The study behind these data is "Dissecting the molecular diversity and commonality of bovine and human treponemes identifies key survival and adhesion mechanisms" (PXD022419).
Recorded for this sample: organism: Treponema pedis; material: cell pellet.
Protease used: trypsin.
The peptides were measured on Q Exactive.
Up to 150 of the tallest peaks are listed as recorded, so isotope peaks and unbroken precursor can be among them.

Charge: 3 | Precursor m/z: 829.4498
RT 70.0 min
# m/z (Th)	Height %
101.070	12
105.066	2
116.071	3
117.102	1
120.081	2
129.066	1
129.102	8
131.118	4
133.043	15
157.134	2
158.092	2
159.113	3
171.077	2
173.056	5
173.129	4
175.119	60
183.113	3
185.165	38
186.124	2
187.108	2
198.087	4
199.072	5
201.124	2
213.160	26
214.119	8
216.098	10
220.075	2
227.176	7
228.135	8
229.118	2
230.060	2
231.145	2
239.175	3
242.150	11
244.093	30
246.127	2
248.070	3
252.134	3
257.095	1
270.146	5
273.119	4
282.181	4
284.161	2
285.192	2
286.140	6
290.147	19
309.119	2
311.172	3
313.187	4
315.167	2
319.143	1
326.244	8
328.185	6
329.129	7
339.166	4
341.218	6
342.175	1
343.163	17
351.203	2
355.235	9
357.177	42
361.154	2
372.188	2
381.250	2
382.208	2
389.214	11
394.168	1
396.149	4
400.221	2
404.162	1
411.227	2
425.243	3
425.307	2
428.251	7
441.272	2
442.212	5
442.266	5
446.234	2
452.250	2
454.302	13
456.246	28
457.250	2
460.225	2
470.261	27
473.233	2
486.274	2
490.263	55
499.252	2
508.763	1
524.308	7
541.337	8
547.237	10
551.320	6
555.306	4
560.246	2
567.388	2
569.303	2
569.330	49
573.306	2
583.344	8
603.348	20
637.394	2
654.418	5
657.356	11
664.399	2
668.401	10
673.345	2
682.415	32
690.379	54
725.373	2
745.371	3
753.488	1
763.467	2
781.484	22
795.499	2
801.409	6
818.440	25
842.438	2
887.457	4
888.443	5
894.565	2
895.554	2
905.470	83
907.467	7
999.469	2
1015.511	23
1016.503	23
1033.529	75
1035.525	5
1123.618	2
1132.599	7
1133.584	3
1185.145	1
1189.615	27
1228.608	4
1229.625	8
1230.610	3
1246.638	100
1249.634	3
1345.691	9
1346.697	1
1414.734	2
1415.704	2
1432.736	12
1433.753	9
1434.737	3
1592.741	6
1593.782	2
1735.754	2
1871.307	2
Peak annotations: 101.070 [immonium Q], 129.066 [int. GA], 133.043 [immonium C(cam)], 158.092 [y1-NH3], 159.113 [int. SV-CO], 173.056 [int. DG], 173.129 [int. SI-CO], 175.119 [y1], 183.113 [int. SI-H2O], 185.165 [a2], 187.108 [int. SV], 198.087 [int. QS-H2O], 201.124 [int. SI], 213.160 [b2], 214.119 [int. VGG], 216.098 [int. QS], 220.075 [int. C[Carbamidomethyl]S-CO], 227.176 [int. IL], 228.135 [int. VQ], 229.118 [int. LD], 230.060 [int. C[Carbamidomethyl]S-H2O], 242.150 [int. GAI], 244.093 [int. DGA], 248.070 [int. C[Carbamidomethyl]S], 273.119 [y2-NH3], 286.140 [int. LDG], 290.147 [y2], 313.187 [int. VGGV], 315.167 [int. VQS], 326.244 [int. ILV], 328.185 [b3], 355.235 [int. GAIL], 357.177 [int. LDGA], 361.154 [int. LC[Carbamidomethyl]S], 372.188 [y3-NH3], 389.214 [y3], 404.162 [int. C[Carbamidomethyl]SVG], 428.251 [a5], 456.246 [b5], 457.250 [b5+i], 460.225 [int. VLC[Carbamidomethyl]S], 473.233 [y4-NH3], 486.274 [int. LVLC[Carbamidomethyl]], 490.263 [y4], 541.337 [a6], 551.320 [b6-H2O], 569.330 [b6], 603.348 [y5], 654.418 [a7], 664.399 [b7-H2O], 682.415 [b7], 690.379 [y6], 753.488 [a8], 763.467 [b8-H2O], 781.484 [b8], 801.409 [y7-NH3], 818.440 [y7], 887.457 [y8-H2O], 888.443 [y8-NH3], 894.565 [b9], 905.470 [y8], 1015.511 [y9-H2O], 1033.529 [y9], 1123.618 [b11-H2O], 1132.599 [y10], 1189.615 [y11], 1246.638 [y12], 1414.734 [y14-H2O], 1415.704 [y14-NH3], 1432.736 [y14]
Sequence: VLDGAILVLC[Carbamidomethyl]SVGGVQSQSITVDR
Reliability: very high, 99%
PTMs: carbamidomethylation on C10; Calculated monoisotopic mass: 2485.3210 Da; Share of listed intensity explained: 75%; Bonds covered: 20 of 23; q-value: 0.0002